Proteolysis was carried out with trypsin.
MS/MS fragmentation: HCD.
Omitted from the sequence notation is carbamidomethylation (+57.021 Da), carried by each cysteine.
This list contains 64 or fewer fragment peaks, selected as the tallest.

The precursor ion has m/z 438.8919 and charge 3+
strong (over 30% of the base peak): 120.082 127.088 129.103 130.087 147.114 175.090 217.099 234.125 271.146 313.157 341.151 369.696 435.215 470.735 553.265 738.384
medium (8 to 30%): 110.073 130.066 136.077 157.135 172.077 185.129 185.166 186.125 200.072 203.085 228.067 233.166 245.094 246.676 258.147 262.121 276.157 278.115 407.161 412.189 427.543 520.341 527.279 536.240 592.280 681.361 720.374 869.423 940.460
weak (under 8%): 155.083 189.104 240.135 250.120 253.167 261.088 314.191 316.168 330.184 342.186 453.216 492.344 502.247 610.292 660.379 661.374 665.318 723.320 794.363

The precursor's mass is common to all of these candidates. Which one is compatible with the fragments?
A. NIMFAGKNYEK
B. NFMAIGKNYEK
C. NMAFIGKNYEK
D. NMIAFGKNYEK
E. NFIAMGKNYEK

Choice E, NFIAMGKNYEK.

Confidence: 0.99
Assigned peaks:
147.114,y1
276.157,y2
553.265,y4
681.361,y5
738.384,y6
369.696,y6++
869.423,y7
435.215,y7++
940.460,y8
470.735,y8++
527.279,y9++
262.121,b2
129.103,y1-H2O
130.087,y1-NH3
258.147,y2-H2O
536.240,y4-NH3
720.374,y6-H2O
245.094,b2-NH3
234.125,a2
157.135,int IA-CO
175.090,int AM-CO
185.129,int IA
186.125,int GK
203.085,int AM
250.120,int NY-CO
278.115,int NY
407.161,int NYE
120.082,immonium F
136.077,immonium Y